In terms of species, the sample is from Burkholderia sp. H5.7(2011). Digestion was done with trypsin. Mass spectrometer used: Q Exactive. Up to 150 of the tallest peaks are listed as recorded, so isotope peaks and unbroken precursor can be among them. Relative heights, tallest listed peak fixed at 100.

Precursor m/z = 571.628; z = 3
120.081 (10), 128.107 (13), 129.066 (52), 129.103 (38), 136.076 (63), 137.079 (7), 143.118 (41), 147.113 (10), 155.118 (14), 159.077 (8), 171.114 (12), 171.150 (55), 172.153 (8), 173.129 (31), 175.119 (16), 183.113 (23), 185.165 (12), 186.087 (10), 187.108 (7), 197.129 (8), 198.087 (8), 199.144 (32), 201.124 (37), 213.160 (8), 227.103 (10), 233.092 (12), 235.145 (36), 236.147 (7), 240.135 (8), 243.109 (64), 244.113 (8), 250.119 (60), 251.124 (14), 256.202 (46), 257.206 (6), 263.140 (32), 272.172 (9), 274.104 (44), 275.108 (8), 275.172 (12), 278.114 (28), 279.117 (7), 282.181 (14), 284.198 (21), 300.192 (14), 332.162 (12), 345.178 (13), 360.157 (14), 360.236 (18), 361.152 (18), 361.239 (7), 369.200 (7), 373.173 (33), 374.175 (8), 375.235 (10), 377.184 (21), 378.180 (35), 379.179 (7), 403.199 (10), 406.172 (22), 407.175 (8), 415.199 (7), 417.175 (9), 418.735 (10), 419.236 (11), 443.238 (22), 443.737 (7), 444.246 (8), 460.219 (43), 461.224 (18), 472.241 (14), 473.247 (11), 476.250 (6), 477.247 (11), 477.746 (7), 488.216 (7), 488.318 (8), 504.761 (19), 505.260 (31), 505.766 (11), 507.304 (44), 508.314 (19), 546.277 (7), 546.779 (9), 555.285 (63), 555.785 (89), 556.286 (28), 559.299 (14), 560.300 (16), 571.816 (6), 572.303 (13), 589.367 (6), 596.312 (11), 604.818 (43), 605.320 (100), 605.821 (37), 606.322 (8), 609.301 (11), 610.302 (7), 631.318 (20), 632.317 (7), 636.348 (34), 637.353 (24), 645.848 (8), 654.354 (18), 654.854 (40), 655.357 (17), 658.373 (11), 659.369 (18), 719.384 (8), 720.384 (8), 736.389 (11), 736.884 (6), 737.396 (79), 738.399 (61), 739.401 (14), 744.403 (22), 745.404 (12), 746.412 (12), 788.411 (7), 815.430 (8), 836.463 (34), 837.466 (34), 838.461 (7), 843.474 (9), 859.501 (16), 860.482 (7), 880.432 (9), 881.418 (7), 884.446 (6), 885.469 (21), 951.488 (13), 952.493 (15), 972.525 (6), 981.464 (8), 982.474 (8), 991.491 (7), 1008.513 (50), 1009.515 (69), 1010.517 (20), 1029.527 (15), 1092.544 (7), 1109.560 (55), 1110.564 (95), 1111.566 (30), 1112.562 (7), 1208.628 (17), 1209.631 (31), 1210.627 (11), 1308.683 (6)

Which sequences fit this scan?
GANYVVTGDVTEFGRK
Match probability: 99%

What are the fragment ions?
147.113	y1 +K
360.236	y3 +GR
507.304	y4 +F
636.348	y5 +E
737.396	y6 +T
369.200	y6(2+)
836.463	y7 +V
418.735	y7(2+)
951.488	y8 +D
476.250	y8(2+)
1008.513	y9 +G
504.761	y9(2+)
1109.560	y10 +T
555.285	y10(2+)
1208.628	y11 +V
604.818	y11(2+)
654.354	y12(2+) +V
129.066	b2 +GA
243.109	b3 +N
406.172	b4 +Y
129.103	y1-H2O
719.384	y6-H2O
991.491	y9-NH3
546.277	y10-H2O(2+)
488.216	b5-NH3
378.180	a4
274.104	int. TGD
282.181	int. VVT-H2O
300.192	int. VVT
373.173	int. VTGD
377.184	int. NYV
120.081	Imm-F
136.076	Imm-Y
137.079	Imm-Y+i
244.113	b3+i
275.108	int. TGD+i
361.239	y3+i
374.175	int. VTGD+i
407.175	b4+i
637.353	y5+i
738.399	y6+i
739.401	y6+2i
837.466	y7+i
952.493	y8+i

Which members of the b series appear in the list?
b2, b3 and b4.

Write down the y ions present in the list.
y1, y3, y4, y5, y6, y7, y8, y9, y10, y11 and y12.

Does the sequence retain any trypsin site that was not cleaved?
The sequence shows 1: after R15.

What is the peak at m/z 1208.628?
The ion y11 gives the peak at m/z 1208.628; it corresponds to the last 11 residues (VTGDVTEFGRK), charge 1+.